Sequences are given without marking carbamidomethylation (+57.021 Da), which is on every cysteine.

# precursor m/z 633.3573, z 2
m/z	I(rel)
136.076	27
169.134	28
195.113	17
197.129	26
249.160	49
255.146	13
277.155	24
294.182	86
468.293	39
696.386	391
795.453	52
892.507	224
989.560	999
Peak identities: {"y4": 468.293, "y6": 696.386, "y7": 795.453, "y8": 892.507, "y9": 989.560, "b2": 277.155, "y2-NH3": 255.146, "a2": 249.160, "int(PV-CO)": 169.134, "int(PP)": 195.113, "int(PV)": 197.129, "int(PPV)": 294.182, "imm Y": 136.076}
Sequence: LYPPVPMPVPR, 99%
PTMs: none; Elemental formula: C61H96N14O13S; Calculated mass: 1264.7002 Da; Share of listed intensity explained: 100%; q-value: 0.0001; Protein match: Fatty acid synthase (LOC113498344, A0A7E5W0P0)

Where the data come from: The study covers Spodoptera frugiperda and Trichoplusia ni. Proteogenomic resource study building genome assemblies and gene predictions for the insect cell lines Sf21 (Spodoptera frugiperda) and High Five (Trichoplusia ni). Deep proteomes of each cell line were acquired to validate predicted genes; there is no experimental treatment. Recorded for this sample: strain: High Five; material: cells; extract: tryptic peptides, high pH reversed-phase prefractionated; method: MaxQuant Andromeda peak list, HCD FTMS. Protease for the digest: trypsin. Fragments with a clear isotope pattern were recalculated as singly charged ions.